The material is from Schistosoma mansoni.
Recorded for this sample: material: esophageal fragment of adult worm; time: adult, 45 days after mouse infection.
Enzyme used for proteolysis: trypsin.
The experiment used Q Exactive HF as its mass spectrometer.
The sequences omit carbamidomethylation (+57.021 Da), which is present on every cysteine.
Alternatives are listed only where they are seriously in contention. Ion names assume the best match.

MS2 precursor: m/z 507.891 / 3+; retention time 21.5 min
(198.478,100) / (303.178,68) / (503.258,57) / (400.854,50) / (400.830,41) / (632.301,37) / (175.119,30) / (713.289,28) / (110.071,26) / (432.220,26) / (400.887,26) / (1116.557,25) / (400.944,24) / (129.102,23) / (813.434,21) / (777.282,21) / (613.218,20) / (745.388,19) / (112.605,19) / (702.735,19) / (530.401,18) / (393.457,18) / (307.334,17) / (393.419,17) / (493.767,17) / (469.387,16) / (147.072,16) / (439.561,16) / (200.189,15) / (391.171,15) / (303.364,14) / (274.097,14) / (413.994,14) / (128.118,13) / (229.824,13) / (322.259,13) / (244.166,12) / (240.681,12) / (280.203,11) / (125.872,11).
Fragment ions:
175.119  y1
303.178  y2
432.220  y3
503.258  y4
632.301  y5
745.388  y6
777.282  b6
713.289  b6-CH4SO
Possible identities:
* M(ox)QDRDDLEAEQR - 99%
Molecular formula: C58H96N20O26S | Theoretical neutral mass: 1520.6525 Da | Intensity explained: 29% | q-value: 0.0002 | Residues whose order the peaks leave open: M1-D6